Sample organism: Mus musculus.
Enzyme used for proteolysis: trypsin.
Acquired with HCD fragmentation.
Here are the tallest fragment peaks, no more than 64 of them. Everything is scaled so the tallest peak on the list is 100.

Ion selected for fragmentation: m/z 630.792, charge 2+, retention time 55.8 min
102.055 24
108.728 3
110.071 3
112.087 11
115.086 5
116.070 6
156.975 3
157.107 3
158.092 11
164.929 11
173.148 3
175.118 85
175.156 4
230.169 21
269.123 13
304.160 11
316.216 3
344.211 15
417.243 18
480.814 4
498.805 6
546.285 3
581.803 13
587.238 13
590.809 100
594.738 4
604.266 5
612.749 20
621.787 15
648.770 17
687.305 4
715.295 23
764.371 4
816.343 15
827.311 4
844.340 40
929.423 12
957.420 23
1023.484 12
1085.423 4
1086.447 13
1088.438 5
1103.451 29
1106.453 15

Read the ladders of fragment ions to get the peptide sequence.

The precursor at m/z 630.792 with charge 2+ has a neutral mass of 1259.569 Da.

y ladder as read from the C-terminus, with water plus a proton (19.018) as the base:
y1 175.118: +156.100 = R
y2 304.160: +129.042 = E
y3 417.243: +113.083 = L/I
y4 546.285: +129.042 = E
Remainder from the last y ion to MH+: 714.29 = a stretch of undetermined residues

For the b series, read from the N-terminus and start from a proton (1.007):
b1 344.211: +343.204 = N with the terminal +229.16
b2 587.238: +243.027 = Y(+79.97)
b3 715.295: +128.057 = Q
b4 844.340: +129.045 = E
b5 957.420: +113.080 = L/I
Delta (MH+ - H2O - last b): 285.15 = tentatively E + R, or V + W, order unknown

For the matched peptide, [TMT6plex]-NY[Phospho]QELER, the calculated mass is 1259.575 Da. Caveat: nothing in these steps tells L from I.

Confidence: 99%
Explained peaks: y1 (175.118), y2 (304.160), y3 (417.243), y4 (546.285), b1 (344.211), b2 (587.238), b3 (715.295), b4 (844.340), b5 (957.420), y1-H2O (157.107), y1-NH3 (158.092), b4-NH3 (827.311), a1 (316.216), a3 (687.305), a4 (816.343), a5 (929.423), p-H3PO4²⁺ (581.803), p-H2O²⁺ (621.787), Imm-E (102.055), Imm-R-NH3 (112.087), tag ion (230.169)